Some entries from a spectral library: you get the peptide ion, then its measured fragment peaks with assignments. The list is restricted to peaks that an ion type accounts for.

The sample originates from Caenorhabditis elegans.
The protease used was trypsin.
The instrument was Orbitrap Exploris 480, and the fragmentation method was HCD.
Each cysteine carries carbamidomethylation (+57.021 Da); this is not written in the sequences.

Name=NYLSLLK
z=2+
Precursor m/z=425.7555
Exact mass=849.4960
# Peak m/z|intensity|label
129.1017|29|y1-H2O
130.0858|19|y1-NH3
136.0752|53|immonium Y
147.1122|43|y1
173.1278|12|int(LS-CO)
201.1223|20|int(LS)
242.1871|9|y2-H2O
250.1171|100|a2
260.1952|34|y2
278.1109|9|b2
296.1955|25|int(LSL-H2O)
314.2059|15|int(LSL)
373.2800|11|y3
460.3104|80|y4
573.3940|79|y5
736.4589|11|y6
Probability: 99%

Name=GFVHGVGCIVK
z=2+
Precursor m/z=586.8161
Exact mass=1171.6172
# Peak m/z|intensity|label
120.0802|36|immonium F
129.1013|52|y1-H2O
130.0856|24|y1-NH3
147.1121|50|y1
177.1018|23|a2
205.0969|35|b2
246.1801|17|y2
413.2296|12|a4
435.2341|100|y8²⁺
441.2227|22|b4
484.7682|14|y9²⁺
576.3154|11|y5
597.3105|9|b6
732.4035|84|y7
814.3645|30|b8
869.4665|44|y8
927.4409|21|b9
1026.5161|12|b10
Probability: 99%

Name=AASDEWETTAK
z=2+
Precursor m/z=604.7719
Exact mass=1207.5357
# Peak m/z|intensity|label
129.1016|38|y1-H2O
130.0852|21|y1-NH3
131.0803|22|int(AS-CO)
143.0806|86|b2
147.1121|48|y1
159.0754|15|int(AS)
159.0911|47|immonium W
175.0706|9|int(SD-CO)
203.0648|31|int(SD)
217.0802|8|int(DE-CO)
218.1484|11|y2
230.1125|14|b3
245.0763|10|int(DE)
316.1272|11|int(EW)
319.1963|20|y3
327.1282|8|b4-H2O
332.1089|13|int(SDE)
420.2425|35|y4
531.2728|8|y5-H2O
549.2837|44|y5
717.3518|20|y6-H2O
735.3627|82|y6
846.3903|30|y7-H2O
864.4042|44|y7
961.4178|83|y8-H2O
979.4326|40|y8
1048.4553|14|y9-H2O
1066.4618|100|y9
1137.5052|11|y10
Probability: 90%

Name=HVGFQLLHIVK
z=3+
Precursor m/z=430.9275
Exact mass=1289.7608
# Peak m/z|intensity|label
120.0802|100|immonium F
129.1014|74|y1-H2O
130.0858|56|y1-NH3
147.1120|70|y1
177.1012|33|int(GF-CO)
205.0968|10|int(GF)
209.1388|93|a2
223.1542|40|int(LH-CO)
228.1709|11|y2-H2O
237.1335|76|b2
246.1797|30|y2
248.6653|28|y4²⁺
251.1491|71|int(LH)
276.1385|10|b5-H2O²⁺
285.1437|16|b5²⁺
294.1551|22|b3
305.2088|10|y5²⁺
333.1548|14|int(GFQ)
350.2160|11|int(HIV)
359.2634|28|y3
364.2318|63|int(LLH)
413.2287|13|a4
417.2613|10|y7-NH3²⁺
441.2232|45|b4
458.2485|70|b8-NH3²⁺
463.3023|10|int(LHIV)
466.7571|51|b8²⁺
496.3233|49|y4
523.2994|10|b9²⁺
569.2830|66|b5
609.4059|46|y5
654.3666|13|a6
682.3619|39|b6
722.4899|31|y6
795.4448|42|b7
833.5251|14|y7-NH3
850.5569|11|y7
Probability: 99%

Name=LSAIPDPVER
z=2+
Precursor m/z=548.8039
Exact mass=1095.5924
# Peak m/z|intensity|label
131.0811|5|int(SA-CO)
158.0913|4|y1-NH3
159.0751|4|int(SA)
173.1270|9|a2
175.1180|23|y1
183.1123|21|b2-H2O
201.1210|10|b2
213.0860|3|int(PD)
254.1486|66|b3-H2O
272.1614|26|b3
356.6813|12|y6²⁺
357.2476|16|a4
385.2416|4|b4
483.2527|4|y4-NH3
500.2801|85|y4
712.3589|100|y6
825.4415|5|y7
896.4675|15|y8
983.5062|5|y9
Probability: 99%